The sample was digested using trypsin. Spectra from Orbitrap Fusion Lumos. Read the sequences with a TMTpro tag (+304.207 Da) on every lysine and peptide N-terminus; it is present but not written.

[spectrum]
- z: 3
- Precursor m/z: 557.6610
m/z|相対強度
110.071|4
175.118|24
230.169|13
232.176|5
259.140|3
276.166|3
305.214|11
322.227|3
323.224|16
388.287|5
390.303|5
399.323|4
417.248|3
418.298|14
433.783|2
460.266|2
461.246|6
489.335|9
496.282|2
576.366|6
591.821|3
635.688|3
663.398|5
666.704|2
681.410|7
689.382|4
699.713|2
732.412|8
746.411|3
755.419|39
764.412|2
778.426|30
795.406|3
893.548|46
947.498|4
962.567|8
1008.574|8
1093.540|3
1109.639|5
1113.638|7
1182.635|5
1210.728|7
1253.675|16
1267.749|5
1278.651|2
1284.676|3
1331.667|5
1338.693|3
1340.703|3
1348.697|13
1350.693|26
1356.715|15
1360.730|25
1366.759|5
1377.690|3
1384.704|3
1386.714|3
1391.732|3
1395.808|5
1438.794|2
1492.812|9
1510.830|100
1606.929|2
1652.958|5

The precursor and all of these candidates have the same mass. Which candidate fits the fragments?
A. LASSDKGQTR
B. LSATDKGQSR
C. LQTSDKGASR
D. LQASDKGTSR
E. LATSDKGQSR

Candidate A, LASSDKGQTR. b and y ions matched to peaks: 16 for A, 4 for B, 3 for C, 3 for D and 6 for E.

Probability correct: 0.99
Assignments:
| m/z | ion |
|---|---|
| 175.118 | y1 |
| 259.140 | y2-NH3 |
| 276.166 | y2 |
| 305.214 | tag ion |
| 390.303 | a1 |
| 418.298 | b1 |
| 461.246 | y4 |
| 489.335 | b2 |
| 496.282 | y6-NH3 2+ |
| 576.366 | b3 |
| 591.821 | y8 2+ |
| 663.398 | b4 |
| 778.426 | b5 |
| 893.548 | y5 |
| 1008.574 | y6 |
| 1182.635 | y8 |
| 1210.728 | b6 |
| 1253.675 | y9 |
| 1267.749 | b7 |
| 1395.808 | b8 |